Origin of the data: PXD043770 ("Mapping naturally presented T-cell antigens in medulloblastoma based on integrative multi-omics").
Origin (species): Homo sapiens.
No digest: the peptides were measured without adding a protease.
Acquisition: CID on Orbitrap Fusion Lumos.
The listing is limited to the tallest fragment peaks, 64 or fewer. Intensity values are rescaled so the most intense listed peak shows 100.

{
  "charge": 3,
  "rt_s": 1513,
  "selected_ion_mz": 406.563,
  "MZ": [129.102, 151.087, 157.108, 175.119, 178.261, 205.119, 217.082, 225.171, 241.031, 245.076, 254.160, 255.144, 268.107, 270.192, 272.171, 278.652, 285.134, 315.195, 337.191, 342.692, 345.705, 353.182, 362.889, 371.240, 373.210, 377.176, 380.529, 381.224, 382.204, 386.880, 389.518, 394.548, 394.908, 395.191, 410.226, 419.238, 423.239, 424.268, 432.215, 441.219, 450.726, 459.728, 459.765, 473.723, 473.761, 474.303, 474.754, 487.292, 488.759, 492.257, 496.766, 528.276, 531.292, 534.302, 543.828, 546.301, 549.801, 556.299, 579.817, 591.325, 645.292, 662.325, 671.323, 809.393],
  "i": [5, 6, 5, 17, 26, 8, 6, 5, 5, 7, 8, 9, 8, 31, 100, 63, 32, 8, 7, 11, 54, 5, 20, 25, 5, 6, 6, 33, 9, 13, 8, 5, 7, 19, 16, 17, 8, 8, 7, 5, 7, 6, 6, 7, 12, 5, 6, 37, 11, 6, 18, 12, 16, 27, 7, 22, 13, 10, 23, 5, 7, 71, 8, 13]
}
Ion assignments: y1 +R (175.119), y2 +P (272.171), y3 +V (371.240), y4 +Y (534.302), y5^2 +R (345.705), y6^2 +E (410.226), y8^2 +LE (531.292), b2 +RL (270.192), b4 +EE (528.276), b5^2 +R (342.692), b7^2 +YV (473.761), y1-H2O (157.108), y2-H2O (254.160), y2-NH3 (255.144), y5-NH3^2 (337.191), b3-H2O (381.224), b3-NH3 (382.204)
What it could be:
- RLEERYVPR | 99%
Theoretical neutral mass: 1216.6677 Da
Intensity explained: 39%
Cleavages seen: 8 of 8
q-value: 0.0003
Protein match: G1/S-specific cyclin-D3 (CCND3, P30281)
Protein positions: 33-41
Species: Homo sapiens
Measured neutral mass: 1216.667 Da
Stretches of unproven order: none
Likely co-fragmented peptide: RYVQDFHPR, 3+, precursor 406.54. Ions: b3 (419.238), y4 (556.299), b5 (662.325), y5 (671.323), b6 (809.393)